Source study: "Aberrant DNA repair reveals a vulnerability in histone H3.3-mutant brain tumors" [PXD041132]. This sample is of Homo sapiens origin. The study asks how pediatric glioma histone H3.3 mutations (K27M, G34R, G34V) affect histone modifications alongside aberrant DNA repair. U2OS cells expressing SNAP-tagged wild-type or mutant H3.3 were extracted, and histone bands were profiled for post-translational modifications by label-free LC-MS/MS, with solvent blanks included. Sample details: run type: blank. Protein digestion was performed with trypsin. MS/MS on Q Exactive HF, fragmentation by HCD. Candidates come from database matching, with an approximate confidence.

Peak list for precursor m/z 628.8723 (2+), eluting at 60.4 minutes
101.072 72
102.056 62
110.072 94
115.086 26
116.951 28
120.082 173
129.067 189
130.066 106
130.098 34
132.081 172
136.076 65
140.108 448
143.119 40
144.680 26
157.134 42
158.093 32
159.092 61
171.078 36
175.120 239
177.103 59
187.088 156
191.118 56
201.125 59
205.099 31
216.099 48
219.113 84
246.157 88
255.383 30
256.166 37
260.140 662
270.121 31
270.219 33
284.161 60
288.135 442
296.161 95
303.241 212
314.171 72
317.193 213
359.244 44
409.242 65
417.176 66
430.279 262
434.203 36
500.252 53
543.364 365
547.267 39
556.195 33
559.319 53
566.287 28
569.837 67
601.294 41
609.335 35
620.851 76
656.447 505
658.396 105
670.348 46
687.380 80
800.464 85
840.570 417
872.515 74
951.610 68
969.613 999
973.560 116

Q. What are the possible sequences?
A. TWEK(prop)LLLAAR [0.90]

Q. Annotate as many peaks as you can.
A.
102.06,E immonium
158.09,y1-NH3
159.09,W immonium
175.12,y1
246.16,y2
256.17,int. LAA
260.14,a2
270.12,b2-H2O
288.14,b2
296.16,int. EK(prop)-H2O
314.17,int. EK(prop)
317.19,y3
417.18,b3
430.28,y4
500.25,int. WEK(prop)
543.36,y5
569.84,y9-NH3^2
601.29,b4
656.45,y6
840.57,y7
951.61,y8-H2O
969.61,y8

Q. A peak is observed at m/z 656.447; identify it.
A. At m/z 656.447 the ion is y6, which denotes the last 6 residues (LLLAAR), charge 1+.

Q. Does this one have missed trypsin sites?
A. Missed cleavages: none.

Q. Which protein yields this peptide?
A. Small ribosomal subunit protein uS2B (RPSA2, A0A8I5KQE6), residues 54 to 63; it is shared, with other genes numbering 1.